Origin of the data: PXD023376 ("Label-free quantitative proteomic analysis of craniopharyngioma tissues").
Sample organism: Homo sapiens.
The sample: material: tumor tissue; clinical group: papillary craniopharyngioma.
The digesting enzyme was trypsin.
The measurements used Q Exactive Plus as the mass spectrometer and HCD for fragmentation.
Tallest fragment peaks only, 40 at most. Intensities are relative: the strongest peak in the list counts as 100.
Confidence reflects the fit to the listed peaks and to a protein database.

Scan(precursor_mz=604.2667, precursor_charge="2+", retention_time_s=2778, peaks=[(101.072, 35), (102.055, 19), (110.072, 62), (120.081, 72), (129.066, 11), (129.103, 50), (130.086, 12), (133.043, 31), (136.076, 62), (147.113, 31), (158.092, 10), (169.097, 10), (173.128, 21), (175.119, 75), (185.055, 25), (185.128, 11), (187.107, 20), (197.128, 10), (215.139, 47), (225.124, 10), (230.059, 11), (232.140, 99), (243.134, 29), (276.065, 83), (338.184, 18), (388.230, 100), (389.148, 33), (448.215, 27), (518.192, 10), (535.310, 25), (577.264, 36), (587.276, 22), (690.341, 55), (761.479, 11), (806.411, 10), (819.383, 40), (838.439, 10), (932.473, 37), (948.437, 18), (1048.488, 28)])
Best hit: C(+57.02)DLELETN(+0.98)GR (0.99)
Mods: carbamidomethylation on C1 and deamidation on N8
Error: +0.1 ppm
Share of listed intensity explained: 46%
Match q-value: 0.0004
Protein's organism: Homo sapiens
Marked peaks: immonium E at 102.055, a1 at 133.043, y1-17 at 158.092, y1 at 175.119, internal LE-28 at 215.139, internal LE-18 at 225.124, y2 at 232.140, internal LE at 243.134, b2 at 276.065, b3 at 389.148, y4 at 448.215, b4 at 518.192, y6 at 690.341, y7 at 819.383, y8 at 932.473